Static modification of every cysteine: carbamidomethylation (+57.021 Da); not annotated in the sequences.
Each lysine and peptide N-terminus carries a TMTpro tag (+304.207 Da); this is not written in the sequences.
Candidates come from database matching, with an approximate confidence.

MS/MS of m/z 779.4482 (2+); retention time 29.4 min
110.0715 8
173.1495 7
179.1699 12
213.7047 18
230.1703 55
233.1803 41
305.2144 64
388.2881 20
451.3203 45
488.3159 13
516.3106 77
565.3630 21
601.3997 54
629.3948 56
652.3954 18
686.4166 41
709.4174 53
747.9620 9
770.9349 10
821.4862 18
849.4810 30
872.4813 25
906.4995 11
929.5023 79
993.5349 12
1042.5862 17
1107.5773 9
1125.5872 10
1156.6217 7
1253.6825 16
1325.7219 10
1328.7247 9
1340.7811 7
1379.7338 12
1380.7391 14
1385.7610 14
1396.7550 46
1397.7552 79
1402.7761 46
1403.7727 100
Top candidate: PNIGYGSNK
Chance of being right: 0.99
PTMs: only the fixed ones
Elemental formula: C57[13C]14H114N14[15N]4O20
Calculated monoisotopic mass: 1556.8808 Da
Intensity explained: 55%
Bond coverage: 8 of 8
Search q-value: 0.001
Protein match: Large ribosomal subunit protein eL32 (RPL32, P62910)
Location: 56-64
Species: Homo sapiens
Precursor neutral mass: 1556.882 Da
Specificity: one end was not made by the enzyme
Assigned peaks: 451.3203 y1, 565.3630 y2, 652.3954 y3, 709.4174 y4, 872.4813 y5, 929.5023 y6, 1042.5862 y7, 1156.6217 y8, 516.3106 b2, 629.3948 b3, 686.4166 b4, 849.4810 b5, 906.4995 b6, 993.5349 b7, 1107.5773 b8, 488.3159 a2, 601.3997 a3, 821.4862 a5, 770.9349 parent-17^2, 305.2144 intact tag

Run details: Species sampled: Homo sapiens. Sample details: material: cells; health: childhood B cell precursor acute lymphoblastic leukemia; extract: soluble protein after heat treatment; fraction: 56. The protease here was trypsin. Instrument used: Q Exactive HF. Fragmentation used: HCD.